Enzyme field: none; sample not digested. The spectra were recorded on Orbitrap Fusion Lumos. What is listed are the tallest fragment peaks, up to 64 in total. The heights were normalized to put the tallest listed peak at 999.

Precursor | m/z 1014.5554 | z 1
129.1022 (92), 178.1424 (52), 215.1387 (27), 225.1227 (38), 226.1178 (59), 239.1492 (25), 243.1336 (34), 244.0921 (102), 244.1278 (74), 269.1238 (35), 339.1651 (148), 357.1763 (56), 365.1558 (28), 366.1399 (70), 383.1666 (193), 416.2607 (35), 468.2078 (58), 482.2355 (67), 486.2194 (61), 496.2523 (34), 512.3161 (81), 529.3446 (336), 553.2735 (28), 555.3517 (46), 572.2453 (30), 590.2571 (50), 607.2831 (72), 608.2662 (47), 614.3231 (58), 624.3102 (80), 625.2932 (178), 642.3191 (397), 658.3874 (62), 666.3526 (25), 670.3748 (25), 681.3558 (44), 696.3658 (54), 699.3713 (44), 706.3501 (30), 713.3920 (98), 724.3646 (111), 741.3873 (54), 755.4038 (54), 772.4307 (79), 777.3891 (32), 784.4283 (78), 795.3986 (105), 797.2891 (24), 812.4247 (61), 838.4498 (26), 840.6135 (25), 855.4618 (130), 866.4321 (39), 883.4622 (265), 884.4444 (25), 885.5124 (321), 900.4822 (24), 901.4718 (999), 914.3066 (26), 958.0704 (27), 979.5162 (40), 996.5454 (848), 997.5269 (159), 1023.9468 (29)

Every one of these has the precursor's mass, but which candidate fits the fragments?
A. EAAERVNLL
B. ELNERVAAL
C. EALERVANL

Answer: B
Per candidate, the matched b and y ions number 2 for A, 11 for B and 2 for C.

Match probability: 0.99
Marked peaks: {"p-H2O": 996.5454, "b5": 642.3191, "y5": 529.3446, "y8": 885.5124, "b8": 883.4622, "b5-NH3": 625.2932, "p-NH3": 997.5269, "a8": 855.4618, "b6-NH3": 724.3646, "b7-NH3": 795.3986, "int. NE": 244.0921, "a6": 713.3920, "y5-NH3": 512.3161, "b5-H2O": 624.3102, "y7": 772.4307, "a7": 784.4283, "y6": 658.3874, "b4": 486.2194, "b7": 812.4247, "b4-H2O": 468.2078, "a5": 614.3231, "b3": 357.1763, "b6": 741.3873, "y7-NH3": 755.4038, "b8-NH3": 866.4321, "b2": 243.1336, "a2": 215.1387}